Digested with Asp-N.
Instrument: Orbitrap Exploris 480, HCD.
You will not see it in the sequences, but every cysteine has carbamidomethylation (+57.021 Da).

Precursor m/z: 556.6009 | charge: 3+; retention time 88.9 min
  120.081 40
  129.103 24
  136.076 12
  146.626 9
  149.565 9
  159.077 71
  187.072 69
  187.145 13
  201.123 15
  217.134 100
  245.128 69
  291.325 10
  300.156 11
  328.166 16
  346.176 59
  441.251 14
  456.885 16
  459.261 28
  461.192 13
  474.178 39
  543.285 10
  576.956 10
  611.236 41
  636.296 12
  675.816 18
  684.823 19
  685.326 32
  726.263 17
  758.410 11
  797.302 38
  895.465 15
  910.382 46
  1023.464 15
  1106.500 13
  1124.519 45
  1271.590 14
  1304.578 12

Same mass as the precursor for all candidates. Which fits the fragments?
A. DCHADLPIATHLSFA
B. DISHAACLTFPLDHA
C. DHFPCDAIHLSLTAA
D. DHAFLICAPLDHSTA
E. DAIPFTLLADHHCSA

E; DAIPFTLLADHHCSA.

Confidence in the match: secure
Fragment ions: internal-PF-CO 217.13 | a2 159.08 | internal-PF 245.13 | b2 187.07 | internal-PFT 346.18 | y8 910.38 | y10 1124.52 | y5 611.24 | Imm-F 120.08 | y4 474.18 | y7 797.30 | internal-IPFT 459.26 | y12++ 684.82 | y12-H2O++ 675.82 | y6 726.26 | y12+++ 456.89 | internal-PFT-H2O 328.17 | y9 1023.46 | y11 1271.59 | internal-ADHH 461.19 | y10-H2O 1106.50 | y11++ 636.30 | b7 758.41 | b3 300.16